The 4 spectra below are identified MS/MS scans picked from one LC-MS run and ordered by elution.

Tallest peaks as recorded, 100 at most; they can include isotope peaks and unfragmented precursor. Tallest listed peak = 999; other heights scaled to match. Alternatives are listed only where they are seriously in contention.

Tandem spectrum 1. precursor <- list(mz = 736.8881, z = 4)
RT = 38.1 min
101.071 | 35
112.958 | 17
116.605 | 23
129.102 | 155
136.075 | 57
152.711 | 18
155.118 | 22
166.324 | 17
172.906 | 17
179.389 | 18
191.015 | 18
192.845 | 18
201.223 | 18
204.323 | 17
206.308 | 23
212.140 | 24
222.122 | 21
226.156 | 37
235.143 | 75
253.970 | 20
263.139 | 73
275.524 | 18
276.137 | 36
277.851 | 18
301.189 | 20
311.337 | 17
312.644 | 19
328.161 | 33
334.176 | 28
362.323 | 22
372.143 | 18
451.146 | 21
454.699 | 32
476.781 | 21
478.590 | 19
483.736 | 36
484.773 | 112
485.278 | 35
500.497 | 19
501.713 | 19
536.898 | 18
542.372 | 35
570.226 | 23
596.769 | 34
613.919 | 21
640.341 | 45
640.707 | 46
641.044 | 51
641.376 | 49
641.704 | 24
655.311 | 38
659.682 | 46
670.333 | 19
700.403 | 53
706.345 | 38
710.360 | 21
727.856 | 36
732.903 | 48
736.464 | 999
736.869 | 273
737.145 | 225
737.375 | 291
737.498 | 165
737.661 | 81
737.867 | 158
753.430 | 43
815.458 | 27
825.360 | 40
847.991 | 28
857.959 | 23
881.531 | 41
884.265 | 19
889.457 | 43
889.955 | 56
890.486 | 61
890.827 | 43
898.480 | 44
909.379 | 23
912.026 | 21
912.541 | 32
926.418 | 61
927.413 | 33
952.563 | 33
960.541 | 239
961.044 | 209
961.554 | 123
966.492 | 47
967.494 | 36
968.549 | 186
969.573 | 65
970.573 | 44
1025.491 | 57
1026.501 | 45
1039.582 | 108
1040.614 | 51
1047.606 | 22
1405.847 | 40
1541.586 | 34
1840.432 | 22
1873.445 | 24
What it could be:
1. M[Oxidation]KGDYDVTVPKVEGEIKAPDVDIKGPK (90%)
Precursor error: -1.0 ppm; Cleavages seen: 11 of 26; Protein's organism: Homo sapiens
Fragment ions:
y_1-18 129.102
Y immonium 136.075
b_2-64 212.140
y_2-18 226.156
b_2 276.137
y_3 301.189
internal-GDYD 451.146
b_8-18^2 454.699
y_9^2 484.773
y_9^2+i 485.278
y_5 542.372
y_18^3 640.707
y_18^3+i 641.044
y_18^3+2i 641.376
b_18^3 659.682
b_7 825.360
y_16^2 847.991
b_16^2 889.457
b_16^2+i 889.955
y_25^3 890.486
y_25^3+i 890.827
b_8-17 909.379
y_17^2 912.026
b_8 926.418
b_8+i 927.413
y_18^2 960.541
y_18^2+i 961.044
y_18^2+2i 961.554
y_9 968.549
y_10 1039.582

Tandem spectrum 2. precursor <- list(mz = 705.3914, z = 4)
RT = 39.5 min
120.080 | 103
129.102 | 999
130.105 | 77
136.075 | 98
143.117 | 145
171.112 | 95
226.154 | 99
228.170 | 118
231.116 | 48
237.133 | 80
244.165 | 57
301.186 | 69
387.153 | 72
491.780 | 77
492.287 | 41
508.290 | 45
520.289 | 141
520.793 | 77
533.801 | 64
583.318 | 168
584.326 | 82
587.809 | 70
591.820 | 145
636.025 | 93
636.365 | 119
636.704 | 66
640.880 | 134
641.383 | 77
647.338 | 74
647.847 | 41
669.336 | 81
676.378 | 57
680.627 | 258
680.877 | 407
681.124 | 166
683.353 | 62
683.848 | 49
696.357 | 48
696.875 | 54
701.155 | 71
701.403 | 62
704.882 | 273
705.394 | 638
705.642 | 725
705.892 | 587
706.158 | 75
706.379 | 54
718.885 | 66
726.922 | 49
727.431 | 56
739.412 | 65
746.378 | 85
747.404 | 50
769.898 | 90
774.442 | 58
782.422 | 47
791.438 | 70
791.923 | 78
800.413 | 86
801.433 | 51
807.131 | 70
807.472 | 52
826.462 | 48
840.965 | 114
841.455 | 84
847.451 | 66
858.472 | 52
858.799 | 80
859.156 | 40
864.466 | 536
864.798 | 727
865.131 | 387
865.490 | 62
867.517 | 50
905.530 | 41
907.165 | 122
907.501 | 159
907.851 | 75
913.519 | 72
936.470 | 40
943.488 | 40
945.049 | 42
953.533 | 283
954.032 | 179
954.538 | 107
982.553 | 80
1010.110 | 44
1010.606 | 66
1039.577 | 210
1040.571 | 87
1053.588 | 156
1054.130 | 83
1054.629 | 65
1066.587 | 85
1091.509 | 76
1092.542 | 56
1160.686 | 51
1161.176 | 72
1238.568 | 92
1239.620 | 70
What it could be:
1. VKGDVDVSLPKVEGDLKGPEVDIKGPK (99%)
Precursor error: -4.4 ppm; Cleavages seen: 11 of 26; Protein's organism: Homo sapiens
Fragment ions:
y_1-18 129.102
y_1-18+i 130.105
y_2-18 226.154
b_2 228.170
y_2 244.165
y_3 301.186
internal-GDVD 387.153
y_9^2 491.780
y_10^2 520.289
y_10^2+i 520.793
y_18^3 636.025
y_18^3+i 636.365
y_18^3+2i 636.704
y_12^2 640.880
y_12^2+i 641.383
y_26^4 680.627
y_26^4+i 680.877
y_26^4+2i 681.124
b_7-17 696.357
p^4 705.394
p^4+i 705.642
p^4+2i 705.892
b_15^2 769.898
y_15-18^2 782.422
b_8 800.413
y_16^2 840.965
y_25^3 864.466
y_25^3+i 864.798
y_25^3+2i 865.131
y_26^3 907.165
y_26^3+i 907.501
y_18^2 953.533
y_18^2+i 954.032
y_18^2+2i 954.538
y_9 982.553
y_10 1039.577
y_10+i 1040.571
y_20^2 1053.588

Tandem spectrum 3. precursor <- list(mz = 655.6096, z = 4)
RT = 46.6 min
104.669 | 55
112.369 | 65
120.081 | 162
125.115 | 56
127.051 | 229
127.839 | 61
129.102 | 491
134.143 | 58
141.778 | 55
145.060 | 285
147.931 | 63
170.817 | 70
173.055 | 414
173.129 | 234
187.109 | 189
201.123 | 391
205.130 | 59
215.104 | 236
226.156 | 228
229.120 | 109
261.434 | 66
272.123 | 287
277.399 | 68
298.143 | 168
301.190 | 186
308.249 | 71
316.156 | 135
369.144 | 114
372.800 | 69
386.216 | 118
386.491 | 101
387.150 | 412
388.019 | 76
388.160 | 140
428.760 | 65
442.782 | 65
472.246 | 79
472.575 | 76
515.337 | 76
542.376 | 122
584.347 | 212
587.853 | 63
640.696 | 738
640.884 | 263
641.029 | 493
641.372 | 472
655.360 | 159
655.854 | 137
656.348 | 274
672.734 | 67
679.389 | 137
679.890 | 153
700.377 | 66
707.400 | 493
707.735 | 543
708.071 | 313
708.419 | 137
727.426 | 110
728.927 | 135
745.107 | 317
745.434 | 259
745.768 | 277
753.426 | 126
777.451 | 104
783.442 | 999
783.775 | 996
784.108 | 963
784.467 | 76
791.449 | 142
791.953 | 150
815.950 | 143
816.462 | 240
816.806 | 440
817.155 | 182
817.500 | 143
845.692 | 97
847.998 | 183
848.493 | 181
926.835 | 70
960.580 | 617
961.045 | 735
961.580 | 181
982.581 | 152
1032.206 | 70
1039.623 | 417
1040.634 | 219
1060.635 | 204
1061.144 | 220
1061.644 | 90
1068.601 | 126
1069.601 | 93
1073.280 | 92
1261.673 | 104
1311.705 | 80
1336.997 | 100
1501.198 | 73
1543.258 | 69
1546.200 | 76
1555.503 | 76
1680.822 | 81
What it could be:
1. GDVDISLPKLEGDLKGPEVDIKGPK (90%)
Precursor error: -2.8 ppm; Cleavages seen: 9 of 24; Protein's organism: Homo sapiens
Fragment ions:
y_1-18 129.102
a_2 145.060
b_2 173.055
y_2-18 226.156
b_3 272.123
y_3 301.190
b_4-18 369.144
b_4 387.150
y_5 542.376
y_11^2 584.347
y_18^3 640.696
y_12^2 640.884
y_18^3+i 641.029
y_20^3 707.400
y_20^3+i 707.735
y_20^3+2i 708.071
y_21^3 745.107
y_22^3 783.442
y_22^3+i 783.775
y_22^3+2i 784.108
y_23^3 816.462

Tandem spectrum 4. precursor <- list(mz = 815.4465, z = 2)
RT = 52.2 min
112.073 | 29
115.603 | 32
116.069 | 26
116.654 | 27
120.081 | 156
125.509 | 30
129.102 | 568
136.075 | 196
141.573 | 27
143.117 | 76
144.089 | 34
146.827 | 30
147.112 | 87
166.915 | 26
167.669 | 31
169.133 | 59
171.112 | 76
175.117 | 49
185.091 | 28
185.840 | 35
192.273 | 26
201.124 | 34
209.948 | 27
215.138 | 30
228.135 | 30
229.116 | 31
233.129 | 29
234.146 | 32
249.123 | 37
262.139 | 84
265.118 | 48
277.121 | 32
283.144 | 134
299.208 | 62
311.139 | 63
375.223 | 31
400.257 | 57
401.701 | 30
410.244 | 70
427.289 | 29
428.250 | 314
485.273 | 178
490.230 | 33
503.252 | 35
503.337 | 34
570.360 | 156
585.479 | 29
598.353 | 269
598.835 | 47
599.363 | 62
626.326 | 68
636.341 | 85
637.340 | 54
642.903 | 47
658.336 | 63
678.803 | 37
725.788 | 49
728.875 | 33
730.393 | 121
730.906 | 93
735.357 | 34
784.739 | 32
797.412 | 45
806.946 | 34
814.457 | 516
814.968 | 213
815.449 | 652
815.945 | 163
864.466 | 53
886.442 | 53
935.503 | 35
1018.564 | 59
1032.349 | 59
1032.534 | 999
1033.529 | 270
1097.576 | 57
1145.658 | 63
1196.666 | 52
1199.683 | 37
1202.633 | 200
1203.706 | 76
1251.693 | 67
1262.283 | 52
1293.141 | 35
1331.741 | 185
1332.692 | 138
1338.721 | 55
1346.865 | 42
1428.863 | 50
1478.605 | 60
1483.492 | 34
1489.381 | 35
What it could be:
1. GLKEGIPALDNFLDK (99%)
Precursor error: +0.7 ppm; Cleavages seen: 9 of 14; Protein's organism: Homo sapiens
Fragment ions:
F immonium 120.081
y_1-18 129.102
a_2 143.117
y_1 147.112
b_2 171.112
internal-LD-28 201.124
internal-LD 229.116
y_2 262.139
b_3 299.208
y_3 375.223
a_4 400.257
b_4-18 410.244
b_4 428.250
b_5 485.273
internal-LDNF 490.230
a_6 570.360
b_6 598.353
y_5 636.341
y_5+i 637.340
y_13^2 730.393
p^2 815.449
p^2+i 815.945
y_9 1032.534
y_9+i 1033.529
y_11 1202.633

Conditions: The sample was sourced from Homo sapiens. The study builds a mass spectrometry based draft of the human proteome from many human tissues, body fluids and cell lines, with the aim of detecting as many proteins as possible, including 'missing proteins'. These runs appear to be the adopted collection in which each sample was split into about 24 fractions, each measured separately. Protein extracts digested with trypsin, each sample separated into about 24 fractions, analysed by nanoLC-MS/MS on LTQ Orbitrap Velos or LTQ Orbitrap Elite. Protein cleavage by trypsin. Fragmented using HCD.